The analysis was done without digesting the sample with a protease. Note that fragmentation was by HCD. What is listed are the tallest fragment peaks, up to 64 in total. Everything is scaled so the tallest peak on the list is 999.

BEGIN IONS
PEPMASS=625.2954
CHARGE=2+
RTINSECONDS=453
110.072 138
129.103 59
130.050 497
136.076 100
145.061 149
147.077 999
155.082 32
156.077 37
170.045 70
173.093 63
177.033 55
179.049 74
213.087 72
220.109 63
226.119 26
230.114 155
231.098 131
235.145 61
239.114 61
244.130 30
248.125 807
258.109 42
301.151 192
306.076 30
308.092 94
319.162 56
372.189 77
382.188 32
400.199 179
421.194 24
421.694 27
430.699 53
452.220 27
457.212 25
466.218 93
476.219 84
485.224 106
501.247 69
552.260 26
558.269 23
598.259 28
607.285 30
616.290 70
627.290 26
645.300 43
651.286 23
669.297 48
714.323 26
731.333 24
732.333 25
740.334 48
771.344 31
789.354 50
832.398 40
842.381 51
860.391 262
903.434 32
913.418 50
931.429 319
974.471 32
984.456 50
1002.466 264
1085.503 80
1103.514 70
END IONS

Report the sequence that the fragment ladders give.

The precursor ion at m/z 625.2954 carries charge 2+, so its neutral mass is 1248.576 Da.

y series, read from the C-terminus, starting from water plus a proton (19.018):
y1 147.077: +128.059 = Q
y2 248.125: +101.048 = T
y3 319.162: +71.037 = A
Delta mass, final y ion to intact peptide (MH+): 930.42 = a gap that this step does not resolve

The b ions, taken from the N-terminus, build up from a proton (1.007):
b 400.199: +399.192 = a gap that this step does not resolve
b 501.247: +101.048 = T
b 558.269: +57.022 = G
b 645.300: +87.031 = S
b 732.333: +87.033 = S
b 789.354: +57.021 = G
b 860.391: +71.037 = A
b 931.429: +71.038 = A
b 1002.466: +71.037 = A
b 1103.514: +101.048 = T
The gap from the last b ion to the whole peptide (MH+, less water) is 128.06, which corresponds to Q

Putting the steps together: {399.192}TGSSGAAATQ. This is not a full sequence.

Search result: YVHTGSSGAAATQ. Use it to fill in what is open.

The gap of 399.192 is YVH, calculated 399.191.
Whole peptide: calculated 1248.573 Da, measured 1248.576.

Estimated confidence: 0.99
What each peak is: 110.072 imm H, 130.050 y1-NH3, 136.076 imm Y, 145.061 GS internal, 147.077 y1, 155.082 AT-H2O internal, 173.093 AT internal, 226.119 AAT-H2O internal, 230.114 y2-H2O, 231.098 y2-NH3, 235.145 a2, 239.114 HT internal, 244.130 AAT internal, 248.125 y2, 301.151 y3-H2O, 319.162 y3, 372.189 y4-H2O, 382.188 b3-H2O, 400.199 b3, 421.694 b9-H2O^2, 430.699 b9^2, 457.212 b10-H2O^2, 466.218 b10^2, 485.224 y11-H2O^2, 501.247 b4, 552.260 b12^2, 558.269 b5, 616.290 parent-H2O^2, 627.290 b6-H2O, 645.300 b6, 714.323 b7-H2O, 731.333 y9-H2O, 732.333 b7, 771.344 b8-H2O, 789.354 b8, 832.398 a9, 842.381 b9-H2O, 860.391 b9, 903.434 a10, 913.418 b10-H2O, 931.429 b10, 974.471 a11, 984.456 b11-H2O, 1002.466 b11, 1085.503 b12-H2O, 1103.514 b12